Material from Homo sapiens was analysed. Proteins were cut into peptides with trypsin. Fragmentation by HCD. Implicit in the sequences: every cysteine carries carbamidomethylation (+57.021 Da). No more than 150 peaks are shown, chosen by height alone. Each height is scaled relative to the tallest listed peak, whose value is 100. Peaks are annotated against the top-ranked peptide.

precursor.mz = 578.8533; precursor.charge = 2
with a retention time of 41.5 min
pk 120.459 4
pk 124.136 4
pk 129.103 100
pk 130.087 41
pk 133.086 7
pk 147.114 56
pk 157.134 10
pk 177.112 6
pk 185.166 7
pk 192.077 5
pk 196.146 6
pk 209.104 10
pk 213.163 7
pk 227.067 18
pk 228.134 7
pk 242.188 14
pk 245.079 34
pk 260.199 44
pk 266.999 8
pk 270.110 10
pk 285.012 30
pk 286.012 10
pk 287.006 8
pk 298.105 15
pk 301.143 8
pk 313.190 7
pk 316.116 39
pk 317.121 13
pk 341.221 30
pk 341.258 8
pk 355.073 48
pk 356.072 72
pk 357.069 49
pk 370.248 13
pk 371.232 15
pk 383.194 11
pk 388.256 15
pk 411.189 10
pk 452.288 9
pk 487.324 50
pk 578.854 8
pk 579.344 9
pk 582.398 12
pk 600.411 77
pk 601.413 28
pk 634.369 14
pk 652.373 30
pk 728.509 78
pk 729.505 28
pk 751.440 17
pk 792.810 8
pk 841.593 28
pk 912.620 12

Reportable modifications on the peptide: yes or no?
No reportable modification.

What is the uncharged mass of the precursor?
With 1.00728 as the proton mass, (m/z − 1.00728) × 2 = 1155.692 Da.

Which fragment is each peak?
129.103 (y1-H2O) | 130.087 (y1-NH3) | 147.114 (y1) | 185.166 (internal LV-CO) | 213.163 (internal LV) | 227.067 (b2-H2O) | 228.134 (internal VQ) | 242.188 (y2-H2O) | 245.079 (b2) | 260.199 (y2) | 298.105 (b3-H2O) | 316.116 (b3) | 317.121 (b3 isotope) | 341.221 (internal LVQ) | 341.258 (internal KLV) | 370.248 (y3-H2O) | 371.232 (y3-NH3) | 388.256 (y3) | 411.189 (b4-H2O) | 487.324 (y4) | 578.854 (precursor 2+) | 600.411 (y5) | 601.413 (y5 isotope) | 652.373 (b6-H2O) | 728.509 (y6) | 751.440 (b7-H2O) | 841.593 (y7)

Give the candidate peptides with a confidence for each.
1. EDALKLVQLK: 0.99

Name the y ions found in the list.
y1, y2, y3, y4, y5, y6 and y7.

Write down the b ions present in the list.
b2 and b3.